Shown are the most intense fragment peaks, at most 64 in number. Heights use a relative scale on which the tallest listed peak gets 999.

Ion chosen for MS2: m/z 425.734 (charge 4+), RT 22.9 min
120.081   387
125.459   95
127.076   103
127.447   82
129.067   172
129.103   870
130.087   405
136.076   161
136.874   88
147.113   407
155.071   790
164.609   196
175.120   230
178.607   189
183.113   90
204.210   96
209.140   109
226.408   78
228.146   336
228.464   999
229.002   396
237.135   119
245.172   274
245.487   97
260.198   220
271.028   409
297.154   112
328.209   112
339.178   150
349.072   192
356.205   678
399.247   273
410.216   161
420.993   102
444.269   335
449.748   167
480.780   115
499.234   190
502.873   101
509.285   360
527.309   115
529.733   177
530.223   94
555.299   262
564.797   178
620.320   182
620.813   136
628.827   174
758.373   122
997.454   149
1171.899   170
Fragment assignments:
120.08: F immonium
129.10: y(1)-18
130.09: y(1)-17
136.08: Y immonium
147.11: y(1)
178.61: b(3)(2+)
228.15: b(2)
260.20: y(2)
328.21: a(3)
339.18: b(3)-17
356.21: b(3)
410.22: b(4)-17
480.78: y(7)(2+)
509.29: y(8)(2+)
527.31: a(5)
555.30: b(5)
628.83: y(10)-17(2+)
Likeliest peptide: RAQAQQGHRPYFLK
Confidence: confident
Chemical formula: C76H118N26O19
Theoretical neutral mass: 1698.9067 Da
Intensity explained: 42%
Protein's organism: Homo sapiens
Measured neutral mass: 1698.907 Da

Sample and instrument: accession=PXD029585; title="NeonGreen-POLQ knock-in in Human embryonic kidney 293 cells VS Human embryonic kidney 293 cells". Source organism: Homo sapiens. Conditions of this sample: strain: HEK-293T; material: nuclear extract; extract: mNeonGreen-Trap immunoprecipitation. Peptides were generated by digestion with trypsin. Fragment spectra were generated by HCD and measured on Orbitrap Exploris 480.